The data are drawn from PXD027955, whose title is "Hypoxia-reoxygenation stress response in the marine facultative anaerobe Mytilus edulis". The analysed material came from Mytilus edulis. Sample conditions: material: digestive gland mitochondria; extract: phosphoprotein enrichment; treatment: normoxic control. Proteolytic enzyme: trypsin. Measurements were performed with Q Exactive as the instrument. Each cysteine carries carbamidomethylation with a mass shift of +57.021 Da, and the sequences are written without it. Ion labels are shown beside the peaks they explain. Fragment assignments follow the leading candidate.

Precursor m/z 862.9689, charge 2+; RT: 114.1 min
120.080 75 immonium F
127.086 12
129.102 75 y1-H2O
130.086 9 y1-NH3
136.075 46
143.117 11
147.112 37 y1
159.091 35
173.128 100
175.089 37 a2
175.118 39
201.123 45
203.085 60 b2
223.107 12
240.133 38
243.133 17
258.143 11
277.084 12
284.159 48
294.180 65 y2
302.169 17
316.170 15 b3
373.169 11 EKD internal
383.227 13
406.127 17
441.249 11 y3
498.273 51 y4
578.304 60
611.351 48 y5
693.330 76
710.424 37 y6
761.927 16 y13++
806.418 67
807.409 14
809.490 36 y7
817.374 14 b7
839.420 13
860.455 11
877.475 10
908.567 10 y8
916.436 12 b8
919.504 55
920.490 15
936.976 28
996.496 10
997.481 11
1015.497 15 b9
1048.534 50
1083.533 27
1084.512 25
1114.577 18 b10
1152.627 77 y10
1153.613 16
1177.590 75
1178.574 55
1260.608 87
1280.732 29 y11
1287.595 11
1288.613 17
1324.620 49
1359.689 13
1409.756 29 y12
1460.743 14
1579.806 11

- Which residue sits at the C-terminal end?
  Lysine (K)

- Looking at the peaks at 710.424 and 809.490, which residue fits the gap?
  The separation is 99.066, consistent with valine (V) at residue mass 99.068.

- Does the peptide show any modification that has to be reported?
  No modifications to list.

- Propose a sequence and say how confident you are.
  AMIEKDEVVVIGFFK (99%)

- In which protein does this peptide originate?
  Protein disulfide-isomerase (MEDL_49254, A0A8S3TYR7), residues 144 to 158.

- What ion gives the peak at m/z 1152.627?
  The signal at m/z 1152.627 is annotated y10: the last 10 residues (DEVVVIGFFK), charge 1+.

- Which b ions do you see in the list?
  b2, b3, b7, b8, b9 and b10.